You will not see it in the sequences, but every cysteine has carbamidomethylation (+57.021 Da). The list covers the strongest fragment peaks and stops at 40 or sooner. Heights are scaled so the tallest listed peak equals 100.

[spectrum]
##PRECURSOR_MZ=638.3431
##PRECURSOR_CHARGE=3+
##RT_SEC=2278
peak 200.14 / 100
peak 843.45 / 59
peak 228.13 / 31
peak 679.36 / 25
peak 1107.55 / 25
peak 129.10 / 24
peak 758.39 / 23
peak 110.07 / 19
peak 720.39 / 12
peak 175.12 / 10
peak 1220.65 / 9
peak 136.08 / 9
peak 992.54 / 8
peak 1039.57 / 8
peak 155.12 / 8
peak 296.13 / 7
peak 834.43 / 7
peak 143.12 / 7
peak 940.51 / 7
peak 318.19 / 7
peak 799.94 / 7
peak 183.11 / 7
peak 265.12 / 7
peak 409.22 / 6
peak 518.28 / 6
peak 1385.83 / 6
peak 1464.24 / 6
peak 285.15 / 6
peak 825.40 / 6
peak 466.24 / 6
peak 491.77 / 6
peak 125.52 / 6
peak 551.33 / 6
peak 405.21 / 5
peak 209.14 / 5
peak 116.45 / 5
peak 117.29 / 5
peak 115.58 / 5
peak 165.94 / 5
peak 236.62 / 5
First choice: NIGISAHIDSGKTTLTER [99%]
Modifications: none
Molecular formula: C80H137N25O29
Calculated mass: 1912.0014 Da
Error: +3.2 ppm
Intensity explained: 67%
Backbone bonds with an ion: 10 of 17
From protein: Elongation factor G, mitochondrial (GFM1, Q96RP9)
Protein positions: 48-65
Species: Homo sapiens
Peak assignments: imm. H = 110.07, y1 = 175.12, a2 = 200.14, b2 = 228.13, b3 = 285.15, int SAH = 296.13, y3 = 405.21, y12(2+) = 679.36, y6 = 720.39, y14(2+) = 758.39, y16-H2O(2+) = 834.43, y16(2+) = 843.45, y9 = 992.54, y10 = 1107.55, y11 = 1220.65

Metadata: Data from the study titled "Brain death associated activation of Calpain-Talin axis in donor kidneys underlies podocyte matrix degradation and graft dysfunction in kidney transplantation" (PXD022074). Biological source: Homo sapiens. Proteins were proteolysed with trypsin. The data come from Q Exactive HF.